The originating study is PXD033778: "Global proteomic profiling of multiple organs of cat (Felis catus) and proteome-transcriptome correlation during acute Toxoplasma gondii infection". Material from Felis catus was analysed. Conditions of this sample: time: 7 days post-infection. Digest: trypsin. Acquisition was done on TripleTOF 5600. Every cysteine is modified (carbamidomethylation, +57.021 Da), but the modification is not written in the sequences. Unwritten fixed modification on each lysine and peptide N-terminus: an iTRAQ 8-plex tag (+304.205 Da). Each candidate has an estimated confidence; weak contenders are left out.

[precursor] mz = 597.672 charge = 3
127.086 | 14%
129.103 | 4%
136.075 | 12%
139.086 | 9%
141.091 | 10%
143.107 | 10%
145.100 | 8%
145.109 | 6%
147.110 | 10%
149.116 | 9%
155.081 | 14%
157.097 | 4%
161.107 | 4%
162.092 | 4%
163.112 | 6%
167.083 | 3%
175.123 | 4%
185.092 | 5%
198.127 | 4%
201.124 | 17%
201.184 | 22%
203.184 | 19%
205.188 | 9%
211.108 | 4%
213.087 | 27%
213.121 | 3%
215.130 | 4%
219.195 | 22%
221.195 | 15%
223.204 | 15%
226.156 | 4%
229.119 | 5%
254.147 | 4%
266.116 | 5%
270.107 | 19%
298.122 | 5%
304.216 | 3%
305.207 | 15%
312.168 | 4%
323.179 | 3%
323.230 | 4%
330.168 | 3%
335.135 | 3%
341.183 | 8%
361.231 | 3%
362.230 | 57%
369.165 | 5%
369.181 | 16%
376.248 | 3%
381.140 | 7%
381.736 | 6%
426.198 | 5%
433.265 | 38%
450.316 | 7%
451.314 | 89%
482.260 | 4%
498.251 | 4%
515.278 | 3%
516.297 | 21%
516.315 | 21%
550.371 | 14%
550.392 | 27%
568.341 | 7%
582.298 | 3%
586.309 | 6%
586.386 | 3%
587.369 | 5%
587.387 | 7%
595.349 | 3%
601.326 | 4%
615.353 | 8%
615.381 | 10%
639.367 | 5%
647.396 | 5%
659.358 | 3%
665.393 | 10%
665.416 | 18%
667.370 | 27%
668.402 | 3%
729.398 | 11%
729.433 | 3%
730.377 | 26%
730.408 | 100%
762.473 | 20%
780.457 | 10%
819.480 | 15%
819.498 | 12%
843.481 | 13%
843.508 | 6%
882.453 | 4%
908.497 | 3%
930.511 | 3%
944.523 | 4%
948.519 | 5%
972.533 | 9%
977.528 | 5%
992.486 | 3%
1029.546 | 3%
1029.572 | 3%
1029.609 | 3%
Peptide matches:
#1 GPGVDIEGPDVK (0.99)
Modifications: only the fixed ones
Calculated monoisotopic mass: 1790.0035 Da
Explained intensity: 39%
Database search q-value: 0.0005
Protein: AHNAK nucleoprotein (AHNAK, A0ABI8ARF9)
Location: 4797-4808
Neutral mass: 1789.994 Da
Residues the ladder does not order: P2-G3
Assigned peaks: 270.107 internal GPD; 362.230 b(1)+; 381.736 y(4)++; 451.314 y(1)+; 482.260 internal PGVDI; 516.315 b(3)+; 550.392 y(2)+; 587.387 a(4)+; 615.381 b(4)+; 647.396 y(3)-H2O+; 665.416 y(3)+; 730.408 b(5)+; 762.473 y(4)+; 819.480 y(5)+; 843.481 b(6)+; 930.511 y(6)-H2O+; 948.519 y(6)+; 972.533 b(7)+; 1029.546 b(8)+